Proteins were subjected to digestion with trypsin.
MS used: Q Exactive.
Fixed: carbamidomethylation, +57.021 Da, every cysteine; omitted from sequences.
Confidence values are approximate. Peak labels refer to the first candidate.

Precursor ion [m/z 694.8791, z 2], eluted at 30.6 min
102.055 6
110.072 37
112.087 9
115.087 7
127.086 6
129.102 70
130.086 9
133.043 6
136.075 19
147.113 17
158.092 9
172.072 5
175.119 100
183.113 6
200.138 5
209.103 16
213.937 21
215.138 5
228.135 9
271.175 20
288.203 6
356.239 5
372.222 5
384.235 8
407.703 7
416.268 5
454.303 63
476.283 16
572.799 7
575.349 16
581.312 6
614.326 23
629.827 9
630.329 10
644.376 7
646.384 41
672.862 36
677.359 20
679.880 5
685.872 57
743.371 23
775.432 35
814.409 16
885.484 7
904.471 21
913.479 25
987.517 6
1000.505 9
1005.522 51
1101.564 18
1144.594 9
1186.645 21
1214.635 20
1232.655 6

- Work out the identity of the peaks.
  {"175.12": "y1+", "288.20": "y2+", "476.28": "y4+", "575.35": "y5+", "646.38": "y6+", "775.43": "y7+", "904.47": "y8+", "1005.52": "y9+", "581.31": "y10++", "228.14": "b2+", "384.24": "b3+", "614.33": "b5+", "743.37": "b6+", "814.41": "b7+", "407.70": "b7++", "913.48": "b8+", "1000.51": "b9+", "1101.56": "b10+", "1214.64": "b11+", "158.09": "y1-NH3+", "271.18": "y2-NH3+", "372.22": "y3-NH3+", "987.52": "y9-H2O+", "1144.59": "y10-NH3+", "572.80": "y10-NH3++", "629.83": "y11-NH3++", "200.14": "a2+", "356.24": "a3+", "885.48": "a8+", "1186.65": "a11+", "685.87": "p-H2O++", "215.14": "int(TL)", "102.06": "Imm-E", "112.09": "Imm-R-NH3", "630.33": "y11-NH3++ iso1"}

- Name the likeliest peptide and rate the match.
  1) LNRTEEAVSTLR 99%

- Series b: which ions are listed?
  b2, b3, b5, b6, b7, b8, b9, b10 and b11.

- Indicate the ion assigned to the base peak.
  Identity of m/z 175.119: y1+ - the last residue (R), charge 1+.

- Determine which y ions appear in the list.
  y1, y2, y4, y5, y6, y7, y8, y9 and y10.

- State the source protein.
  Signal recognition particle subunit SRP72 (DPMN_163156, A0A9D4IUX8), residues 88 to 99.